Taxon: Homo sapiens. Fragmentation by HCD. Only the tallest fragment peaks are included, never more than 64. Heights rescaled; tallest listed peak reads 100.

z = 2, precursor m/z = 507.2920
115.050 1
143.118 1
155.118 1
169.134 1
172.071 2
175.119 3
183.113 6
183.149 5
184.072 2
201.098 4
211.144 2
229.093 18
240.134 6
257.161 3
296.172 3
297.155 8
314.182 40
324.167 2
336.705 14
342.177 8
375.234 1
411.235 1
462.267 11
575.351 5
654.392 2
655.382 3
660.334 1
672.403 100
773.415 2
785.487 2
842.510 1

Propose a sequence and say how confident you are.
GGGGLPISTVR 0.99

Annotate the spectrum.
175.119: y1 +R, 375.234: y3 +TV, 462.267: y4 +S, 575.351: y5 +I, 672.403: y6 +P, 336.705: y6 2+, 785.487: y7 +L, 842.510: y8 +G, 115.050: b2 +GG, 172.071: b3 +G, 229.093: b4 +G, 342.177: b5 +L, 257.161: y2-NH3, 654.392: y6-H2O, 655.382: y6-NH3, 324.167: b5-H2O, 201.098: a4, 314.182: a5, 183.149: int(LP-CO), 211.144: int(LP)

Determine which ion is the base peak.
The signal at m/z 672.403 is annotated y6: the last 6 residues (PISTVR), charge 1+.

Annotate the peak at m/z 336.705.
At m/z 336.705: y6 2+, corresponding to the last 6 residues (PISTVR), charge 2+.

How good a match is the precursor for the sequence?
Taking 507.2905 as the calculated m/z, the error equals +2.9 ppm.